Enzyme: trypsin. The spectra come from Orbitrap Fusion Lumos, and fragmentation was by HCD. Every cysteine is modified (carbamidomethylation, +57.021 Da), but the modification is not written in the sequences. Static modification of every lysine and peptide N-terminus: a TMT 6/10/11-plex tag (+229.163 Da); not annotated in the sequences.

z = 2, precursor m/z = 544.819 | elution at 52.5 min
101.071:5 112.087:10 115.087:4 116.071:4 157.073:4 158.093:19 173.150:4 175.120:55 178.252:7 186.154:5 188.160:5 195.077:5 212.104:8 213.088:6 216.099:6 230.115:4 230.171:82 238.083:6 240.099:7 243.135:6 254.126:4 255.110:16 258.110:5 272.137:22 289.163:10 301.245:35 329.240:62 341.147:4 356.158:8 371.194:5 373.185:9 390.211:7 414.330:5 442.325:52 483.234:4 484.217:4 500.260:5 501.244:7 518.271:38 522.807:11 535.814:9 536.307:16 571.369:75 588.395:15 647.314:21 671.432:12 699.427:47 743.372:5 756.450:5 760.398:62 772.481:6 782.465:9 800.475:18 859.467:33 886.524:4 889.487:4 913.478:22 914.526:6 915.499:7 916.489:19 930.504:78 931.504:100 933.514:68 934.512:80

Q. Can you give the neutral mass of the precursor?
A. Subtract 1.00728 from the m/z and multiply the result by 2: 1087.623 Da.

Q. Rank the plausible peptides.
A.
1. VVDGVTNR (confidence 85%)

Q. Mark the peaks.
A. 175.12 (y1 +R), 289.16 (y2 +N), 390.21 (y3 +T), 760.40 (y7), 329.24 (b1 +V), 699.43 (b5), 800.48 (b6 +T), 914.53 (b7 +N), 158.09 (y1-NH3), 272.14 (y2-NH3), 373.19 (y3-NH3), 743.37 (y7-NH3), 782.47 (b6-H2O), 301.25 (a1), 671.43 (a5), 772.48 (a6), 886.52 (a7), 535.81 (precursor-H2O++), 536.31 (precursor-NH3++), 371.19 (VDGV internal), 112.09 (imm R-NH3), 230.17 (whole tag)

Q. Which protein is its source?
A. ABC transporter related (Dhaf_2849, B8FXF3), residues 42 to 49.

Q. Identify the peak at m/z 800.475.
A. m/z: 800.475 | Ion: b6 | Description: the first 6 residues (VVDGVT), charge 1+